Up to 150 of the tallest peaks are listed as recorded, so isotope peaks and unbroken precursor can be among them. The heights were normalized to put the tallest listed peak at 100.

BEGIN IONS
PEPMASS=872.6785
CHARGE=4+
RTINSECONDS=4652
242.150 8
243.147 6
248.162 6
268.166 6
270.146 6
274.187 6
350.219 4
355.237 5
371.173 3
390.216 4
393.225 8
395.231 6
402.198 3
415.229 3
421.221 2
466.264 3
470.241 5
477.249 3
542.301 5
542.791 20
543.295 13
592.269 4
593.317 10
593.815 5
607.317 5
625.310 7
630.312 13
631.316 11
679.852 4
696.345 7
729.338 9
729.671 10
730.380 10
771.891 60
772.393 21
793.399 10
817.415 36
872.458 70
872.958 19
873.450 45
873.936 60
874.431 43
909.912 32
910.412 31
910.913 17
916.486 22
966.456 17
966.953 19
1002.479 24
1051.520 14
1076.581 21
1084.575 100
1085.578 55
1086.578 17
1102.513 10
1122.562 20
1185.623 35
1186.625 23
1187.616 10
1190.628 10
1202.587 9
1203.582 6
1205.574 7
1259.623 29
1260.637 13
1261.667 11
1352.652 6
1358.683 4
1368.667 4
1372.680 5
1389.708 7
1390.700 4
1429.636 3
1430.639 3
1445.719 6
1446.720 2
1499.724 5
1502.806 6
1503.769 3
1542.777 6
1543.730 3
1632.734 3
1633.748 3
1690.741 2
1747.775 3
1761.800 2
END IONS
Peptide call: NKFSDNYYRAEMIDALANSVTPAVSVNNEVR
Confidence: confident, 99%
Modifications: none | Error: +0.3 ppm | Bonds covered: 15 of 30 | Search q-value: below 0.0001 | From protein: Transcription initiation factor TFIID subunit 2 (Taf2, Q8C176) | Organism: Mus musculus | Precursor neutral mass: 3486.685 Da
Marked peaks: 274.19 y2 +VR | 730.38 y6 | 817.42 y7 +S | 916.49 y8 +V | 1084.58 y10 +PA | 542.79 y10(2+) | 1185.62 y11 +T | 593.32 y11(2+) | 243.15 b2 +NK | 390.22 b3 +F | 477.25 b4 +S | 592.27 b5 +D | 1632.73 b13 | 1747.78 b14 +D | 909.91 b15(2+) +A | 966.46 b16(2+) +L | 1102.51 b19(2+) +ANS | 1202.59 b21(2+) +VT | 268.17 int. PAV | 270.15 int. TPA | 402.20 int. NSVT | 543.30 y10(2+) M+1 | 593.82 y11(2+) M+1 | 910.41 b15(2+) M+1 | 910.91 b15(2+) M+2 | 966.95 b16(2+) M+1 | 1085.58 y10 M+1 | 1086.58 y10 M+2 | 1186.63 y11 M+1 | 1633.75 b13 M+1

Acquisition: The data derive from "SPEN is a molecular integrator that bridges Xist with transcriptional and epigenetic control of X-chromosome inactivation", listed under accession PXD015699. The sample analysed here came from Mus musculus. Sample details: material: nuclear extract; extract: GFP-trap immunoprecipitate. Digestion: trypsin. Instrument used: Q Exactive HF-X. Fragmentation used: HCD.